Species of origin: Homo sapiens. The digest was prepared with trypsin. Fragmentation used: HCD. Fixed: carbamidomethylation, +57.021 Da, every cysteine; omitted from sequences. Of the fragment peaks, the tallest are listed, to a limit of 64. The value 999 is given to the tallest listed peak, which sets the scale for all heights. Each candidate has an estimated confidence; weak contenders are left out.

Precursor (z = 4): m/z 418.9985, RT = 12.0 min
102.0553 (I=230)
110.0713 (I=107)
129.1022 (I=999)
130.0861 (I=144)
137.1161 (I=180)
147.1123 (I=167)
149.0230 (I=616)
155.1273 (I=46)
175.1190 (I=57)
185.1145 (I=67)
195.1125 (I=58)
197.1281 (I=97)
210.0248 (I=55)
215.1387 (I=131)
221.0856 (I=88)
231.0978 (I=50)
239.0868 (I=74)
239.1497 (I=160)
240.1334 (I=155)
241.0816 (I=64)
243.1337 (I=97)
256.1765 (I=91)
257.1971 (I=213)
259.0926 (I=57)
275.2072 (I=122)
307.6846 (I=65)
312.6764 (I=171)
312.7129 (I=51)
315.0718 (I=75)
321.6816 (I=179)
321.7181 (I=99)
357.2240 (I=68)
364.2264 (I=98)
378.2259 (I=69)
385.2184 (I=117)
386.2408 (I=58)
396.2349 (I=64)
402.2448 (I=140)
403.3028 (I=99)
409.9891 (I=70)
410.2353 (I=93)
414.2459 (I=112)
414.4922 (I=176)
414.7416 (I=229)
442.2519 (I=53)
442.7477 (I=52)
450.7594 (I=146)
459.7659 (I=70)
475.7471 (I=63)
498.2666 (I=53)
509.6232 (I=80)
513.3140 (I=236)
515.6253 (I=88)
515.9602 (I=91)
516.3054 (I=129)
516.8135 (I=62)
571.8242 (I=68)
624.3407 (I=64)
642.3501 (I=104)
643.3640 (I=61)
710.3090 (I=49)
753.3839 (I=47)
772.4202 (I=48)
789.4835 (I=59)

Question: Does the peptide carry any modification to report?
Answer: No modifications to list.

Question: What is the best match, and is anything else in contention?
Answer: VREKELEEEKKKK, probability 99%

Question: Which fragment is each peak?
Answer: 102.0553: imm. E; 129.1022: y1-H2O; 130.0861: y1-NH3; 147.1123: y1; 239.1497: b2-NH3; 256.1765: b2; 257.1971: y2-H2O; 275.2072: y2; 312.6764: b5-H2O²⁺; 321.6816: b5²⁺; 321.7181: y5-H2O²⁺; 357.2240: a3; 378.2259: b6²⁺; 385.2184: b3; 386.2408: y6-H2O²⁺; 396.2349: int REK-H2O; 403.3028: y3; 414.2459: int REK; 414.4922: p-H2O⁴⁺; 414.7416: p-NH3⁴⁺; 442.7477: b7²⁺; 450.7594: y7-H2O²⁺; 459.7659: y7²⁺; 498.2666: b8-H2O²⁺; 509.6232: b12³⁺; 513.3140: b4; 516.3054: y8²⁺; 571.8242: y9-H2O²⁺; 624.3407: b5-H2O; 642.3501: b5; 789.4835: y6

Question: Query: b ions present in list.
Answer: b2, b3, b4, b5, b6, b7 and b12.

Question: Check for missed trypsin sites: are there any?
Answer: Yes, 5: after R2, K4, K10, K11 and K12.

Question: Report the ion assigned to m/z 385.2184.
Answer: Ion b3 is the peak at m/z 385.2184: the first 3 residues (VRE), charge 1+.

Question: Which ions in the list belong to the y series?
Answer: y1, y2, y3, y6, y7 and y8.